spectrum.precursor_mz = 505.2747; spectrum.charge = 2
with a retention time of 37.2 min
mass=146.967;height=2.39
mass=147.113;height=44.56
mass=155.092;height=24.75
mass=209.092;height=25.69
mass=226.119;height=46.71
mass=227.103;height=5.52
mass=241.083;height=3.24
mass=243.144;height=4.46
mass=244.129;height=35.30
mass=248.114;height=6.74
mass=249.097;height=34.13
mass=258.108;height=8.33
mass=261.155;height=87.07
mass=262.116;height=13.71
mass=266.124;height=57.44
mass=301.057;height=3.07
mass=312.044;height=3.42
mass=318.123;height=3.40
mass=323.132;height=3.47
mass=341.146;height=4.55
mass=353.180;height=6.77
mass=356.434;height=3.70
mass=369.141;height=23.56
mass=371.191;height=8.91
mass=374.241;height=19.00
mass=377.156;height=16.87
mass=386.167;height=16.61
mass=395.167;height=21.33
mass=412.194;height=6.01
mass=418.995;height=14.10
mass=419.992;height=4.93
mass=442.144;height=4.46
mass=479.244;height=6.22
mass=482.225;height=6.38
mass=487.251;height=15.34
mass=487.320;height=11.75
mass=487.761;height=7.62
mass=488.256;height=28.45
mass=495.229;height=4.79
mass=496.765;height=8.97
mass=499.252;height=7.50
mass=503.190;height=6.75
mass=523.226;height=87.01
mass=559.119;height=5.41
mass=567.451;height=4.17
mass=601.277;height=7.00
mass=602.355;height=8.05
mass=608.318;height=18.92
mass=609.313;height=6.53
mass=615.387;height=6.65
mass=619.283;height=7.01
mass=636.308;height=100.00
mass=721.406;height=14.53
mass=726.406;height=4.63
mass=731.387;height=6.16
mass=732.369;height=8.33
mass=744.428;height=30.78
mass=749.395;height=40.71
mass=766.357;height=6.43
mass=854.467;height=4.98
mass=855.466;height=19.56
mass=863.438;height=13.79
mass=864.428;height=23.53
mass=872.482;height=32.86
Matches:
* HQEQLLNK, probability 99%
PTMs: none; Calculated monoisotopic mass: 1008.5352 Da; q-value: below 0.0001; Measured neutral mass: 1008.535 Da
Marked peaks: y1 = 147.11, y2-H2O = 243.14, y2-NH3 = 244.13, b2-H2O = 248.11, b2-NH3 = 249.10, internal-QE = 258.11, y2 = 261.16, b4 2+ = 262.12, b2 = 266.12, internal-EQL-H2O = 353.18, internal-EQL = 371.19, y3 = 374.24, b3-H2O = 377.16, internal-QEQ = 386.17, b3 = 395.17, y4 = 487.32, a4 = 495.23, parent-NH3 2+ = 496.77, internal-QEQL = 499.25, b4 = 523.23, a5 = 608.32, y5 = 615.39, b5-NH3 = 619.28, b5 = 636.31, y6-H2O = 726.41, b6-H2O = 731.39, b6-NH3 = 732.37, y6 = 744.43, b6 = 749.40, y7-H2O = 854.47, y7-NH3 = 855.47, b7 = 863.44, y7 = 872.48

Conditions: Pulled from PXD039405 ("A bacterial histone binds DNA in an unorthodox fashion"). Experimental condition: organism: Bdellovibrio bacteriovorus; material: cells; extract: whole cell extract; method: Q Exactive, HCD, 120 min gradient. The protein sample was treated with trypsin for digestion. Fragmentation by HCD.